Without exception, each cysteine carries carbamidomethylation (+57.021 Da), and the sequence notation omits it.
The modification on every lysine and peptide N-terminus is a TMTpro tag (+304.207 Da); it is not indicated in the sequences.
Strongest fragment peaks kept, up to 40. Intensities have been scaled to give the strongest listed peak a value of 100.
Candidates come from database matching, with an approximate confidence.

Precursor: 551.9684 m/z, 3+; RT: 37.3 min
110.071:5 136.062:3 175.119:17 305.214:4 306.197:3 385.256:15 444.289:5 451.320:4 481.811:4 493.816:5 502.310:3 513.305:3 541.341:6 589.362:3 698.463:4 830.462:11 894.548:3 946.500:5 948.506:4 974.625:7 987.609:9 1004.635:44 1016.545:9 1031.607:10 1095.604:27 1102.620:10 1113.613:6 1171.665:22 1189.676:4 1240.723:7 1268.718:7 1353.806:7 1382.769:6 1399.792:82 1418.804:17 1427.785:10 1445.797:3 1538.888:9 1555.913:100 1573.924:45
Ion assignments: {"y1 +R": 175.119, "y3 +PI": 385.256, "b6": 894.548, "b7 +H": 1031.607, "y8-98": 830.462, "y11-98": 1095.604, "b2-17": 541.341, "b9-98": 1171.665, "b10-98": 1268.718, "imm. H": 110.071, "tag ion": 305.214}
Match: RPPAPAHAS(+79.97)PIR (very high, 99%)
Formula: C64[13C]7H118N21[15N]2O20P
Theoretical neutral mass: 1652.8837 Da
Bonds covered: 4 of 11
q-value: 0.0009
From protein: Nestin (Nes, Q6P5H2)
Location: 161-172
Taxon: Mus musculus

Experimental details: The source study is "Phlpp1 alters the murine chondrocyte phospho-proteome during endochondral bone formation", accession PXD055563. Species sampled: Mus musculus. Protein cleavage by trypsin. Data were collected on Orbitrap Fusion Lumos.